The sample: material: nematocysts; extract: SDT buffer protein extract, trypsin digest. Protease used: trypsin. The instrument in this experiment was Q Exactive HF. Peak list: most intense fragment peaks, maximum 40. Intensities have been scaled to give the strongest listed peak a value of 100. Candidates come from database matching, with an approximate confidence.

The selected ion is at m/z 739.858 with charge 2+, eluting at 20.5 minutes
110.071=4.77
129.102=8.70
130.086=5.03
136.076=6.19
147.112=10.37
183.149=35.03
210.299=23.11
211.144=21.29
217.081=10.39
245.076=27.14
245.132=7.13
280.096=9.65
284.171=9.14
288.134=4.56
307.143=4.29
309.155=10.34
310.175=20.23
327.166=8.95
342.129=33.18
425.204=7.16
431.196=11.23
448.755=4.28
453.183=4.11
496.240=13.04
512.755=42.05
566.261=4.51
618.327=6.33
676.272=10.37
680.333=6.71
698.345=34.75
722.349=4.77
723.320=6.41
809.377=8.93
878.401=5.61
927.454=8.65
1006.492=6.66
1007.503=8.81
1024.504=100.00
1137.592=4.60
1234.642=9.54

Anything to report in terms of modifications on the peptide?
No reportable modification.

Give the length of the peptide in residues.
13 residues long.

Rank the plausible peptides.
- DEPLPTQPTSEHK, probability 0.99

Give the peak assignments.
1024.504 (y9); 512.755 (y9(2+)); 183.149 (int(PL-CO)); 698.345 (y6); 342.129 (b3); 245.076 (b2); 211.144 (int(PL)); 217.081 (a2); 147.112 (y1); 309.155 (int(PTQ-H2O)); 1234.642 (y11); 284.171 (y2); 327.166 (int(PTQ)); 809.377 (y7-NH3); 129.102 (y1-H2O); 927.454 (y8); 680.333 (y6-H2O); 1006.492 (y9-H2O); 130.086 (y1-NH3); 110.071 (imm H); 1137.592 (y10)

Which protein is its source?
40S ribosomal protein S3 (LOC116301252, A0A6P8IHX1, Actinia tenebrosa), residues 215 to 227.

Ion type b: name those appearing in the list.
b2 and b3.